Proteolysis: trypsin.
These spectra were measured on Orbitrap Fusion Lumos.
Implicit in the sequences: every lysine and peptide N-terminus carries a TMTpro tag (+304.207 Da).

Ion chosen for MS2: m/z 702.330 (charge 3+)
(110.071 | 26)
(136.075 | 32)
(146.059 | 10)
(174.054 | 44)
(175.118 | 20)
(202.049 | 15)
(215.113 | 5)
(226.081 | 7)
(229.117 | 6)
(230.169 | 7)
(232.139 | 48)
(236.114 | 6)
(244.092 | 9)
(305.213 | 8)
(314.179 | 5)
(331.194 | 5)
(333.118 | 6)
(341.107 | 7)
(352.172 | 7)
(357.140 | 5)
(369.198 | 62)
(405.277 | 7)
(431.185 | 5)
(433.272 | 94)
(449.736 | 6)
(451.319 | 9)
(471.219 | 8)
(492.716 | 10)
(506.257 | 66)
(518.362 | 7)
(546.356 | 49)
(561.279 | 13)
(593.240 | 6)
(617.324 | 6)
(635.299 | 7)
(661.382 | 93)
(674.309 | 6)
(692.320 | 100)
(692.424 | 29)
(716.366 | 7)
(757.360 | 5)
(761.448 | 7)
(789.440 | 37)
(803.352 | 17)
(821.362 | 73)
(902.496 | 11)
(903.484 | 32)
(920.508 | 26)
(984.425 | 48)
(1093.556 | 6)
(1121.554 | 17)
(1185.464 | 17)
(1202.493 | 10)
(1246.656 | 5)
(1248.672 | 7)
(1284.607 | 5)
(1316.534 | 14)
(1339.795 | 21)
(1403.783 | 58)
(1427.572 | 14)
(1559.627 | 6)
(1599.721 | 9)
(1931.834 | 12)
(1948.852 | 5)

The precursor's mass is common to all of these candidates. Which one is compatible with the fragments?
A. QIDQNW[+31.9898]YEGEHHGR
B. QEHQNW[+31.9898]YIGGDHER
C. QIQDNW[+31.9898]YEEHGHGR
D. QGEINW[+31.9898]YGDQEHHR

QIDQNW[+31.9898]YEGEHHGR (A). Count of matched b and y ions: 20 for A, 2 for B, 16 for C and 4 for D.

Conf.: fairly confident
Fragment annotation: [(110.071, "imm. H"), (136.075, "imm. Y"), (175.118, "y1"), (215.113, "y2-NH3"), (229.117, "ID internal"), (232.139, "y2"), (244.092, "DQ internal"), (305.213, "whole tag"), (333.118, "NW[+31.9898] internal"), (352.172, "y3-NH3"), (369.198, "y3"), (405.277, "a1"), (433.272, "b1"), (471.219, "IDQN internal"), (492.716, "y8++"), (506.257, "y4"), (518.362, "a2"), (546.356, "b2"), (593.240, "y9-NH3++"), (635.299, "y5"), (661.382, "b3"), (674.309, "y6-H2O"), (692.320, "y6"), (761.448, "a4"), (789.440, "b4"), (803.352, "y7-H2O"), (821.362, "y7"), (903.484, "b5"), (984.425, "y8"), (1093.556, "a6"), (1121.554, "b6"), (1185.464, "y9-NH3"), (1202.493, "y9"), (1284.607, "b7"), (1316.534, "y10"), (1427.572, "y11-NH3"), (1559.627, "y12"), (1599.721, "b10")]